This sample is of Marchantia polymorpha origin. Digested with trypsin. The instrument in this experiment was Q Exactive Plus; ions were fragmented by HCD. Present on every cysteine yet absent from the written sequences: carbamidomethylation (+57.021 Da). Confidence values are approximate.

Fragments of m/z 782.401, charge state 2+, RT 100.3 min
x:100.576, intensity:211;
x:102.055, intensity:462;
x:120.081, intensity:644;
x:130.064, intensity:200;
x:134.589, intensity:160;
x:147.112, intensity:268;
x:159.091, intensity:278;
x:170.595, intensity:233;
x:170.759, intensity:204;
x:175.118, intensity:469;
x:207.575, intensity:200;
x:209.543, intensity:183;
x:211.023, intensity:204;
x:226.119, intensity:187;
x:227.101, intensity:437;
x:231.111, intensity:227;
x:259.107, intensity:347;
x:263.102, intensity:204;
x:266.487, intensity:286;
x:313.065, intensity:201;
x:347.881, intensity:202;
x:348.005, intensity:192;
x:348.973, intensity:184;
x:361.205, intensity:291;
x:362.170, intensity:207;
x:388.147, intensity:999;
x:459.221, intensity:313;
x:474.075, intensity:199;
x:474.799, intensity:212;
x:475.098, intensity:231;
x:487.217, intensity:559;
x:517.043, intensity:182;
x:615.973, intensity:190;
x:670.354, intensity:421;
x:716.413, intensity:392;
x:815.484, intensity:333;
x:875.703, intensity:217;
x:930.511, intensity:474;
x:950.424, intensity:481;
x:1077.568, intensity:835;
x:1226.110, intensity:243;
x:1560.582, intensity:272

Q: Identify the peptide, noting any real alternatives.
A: {"[-17.0265]-QFEVFDVELLDVK": "99%"}

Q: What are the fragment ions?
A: imm(E) 102.055, imm(F) 120.081, y1 147.112, a2 231.111, b2 259.107, int. FD 263.102, y3 361.205, int. VFD 362.170, b3 388.147, a4 459.221, b4 487.217, y6 716.413, y7 815.484, y8 930.511, y9 1077.568

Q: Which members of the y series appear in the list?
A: y1, y3, y6, y7, y8 and y9.

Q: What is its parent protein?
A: peptidylprolyl isomerase (AXG93_3678s1060, A0A176W7Y0), residues 253 to 265.